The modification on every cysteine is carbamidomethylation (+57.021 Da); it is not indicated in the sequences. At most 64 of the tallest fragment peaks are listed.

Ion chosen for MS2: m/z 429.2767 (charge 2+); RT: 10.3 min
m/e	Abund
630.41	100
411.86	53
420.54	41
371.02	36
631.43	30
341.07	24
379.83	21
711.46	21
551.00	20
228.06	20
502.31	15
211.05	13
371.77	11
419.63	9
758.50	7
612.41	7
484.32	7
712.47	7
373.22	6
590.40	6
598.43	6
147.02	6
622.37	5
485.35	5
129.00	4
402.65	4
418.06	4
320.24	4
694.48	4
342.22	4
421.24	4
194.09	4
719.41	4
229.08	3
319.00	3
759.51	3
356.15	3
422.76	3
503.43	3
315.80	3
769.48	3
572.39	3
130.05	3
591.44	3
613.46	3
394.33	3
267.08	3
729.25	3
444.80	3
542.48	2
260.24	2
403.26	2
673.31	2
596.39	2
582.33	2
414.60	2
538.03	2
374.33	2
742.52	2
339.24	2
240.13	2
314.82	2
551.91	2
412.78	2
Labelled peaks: 147.02 (y1+ +K) | 260.24 (y2+ +I) | 373.22 (y3+ +L) | 502.31 (y4+ +E) | 630.41 (y5+ +K) | 758.50 (y6+ +Q) | 379.83 (y6++) | 228.06 (b2+ +VQ) | 598.43 (b5+ +KEL) | 711.46 (b6+ +I) | 484.32 (y4-H2O+) | 612.41 (y5-H2O+) | 211.05 (b2-NH3+) | 339.24 (b3-NH3+) | 694.48 (b6-NH3+) | 420.54 (prec-H2O++) | 374.33 (y3+ 13C) | 503.43 (y4+ 13C) | 631.43 (y5+ 13C) | 712.47 (b6+ 13C) | 759.51 (y6+ 13C)
Best hit: VQKELIK
Estimated probability: 0.99
Close rivals: n/a
Mods: none
Chemical formula: C39H72N10O11
Theoretical neutral mass: 856.5382 Da
Precursor error: +0.7 ppm
Explained intensity: 55%
Bond coverage: 6 of 6
Protein match: Pyruvate kinase (pyk, P80885)
Organism: Bacillus subtilis
Measured neutral mass: 856.539 Da
Termini: one end was not made by the enzyme

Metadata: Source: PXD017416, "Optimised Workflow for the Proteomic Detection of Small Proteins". Biological source: Bacillus subtilis subsp. subtilis str. 168. The sample: strain: 168 trp+; material: cells (intracellular proteins); extract: Arg-C digest; method: LTQ Orbitrap Elite, CID. Fragmentation = CID. Fragment tolerance: 0.5 m/z.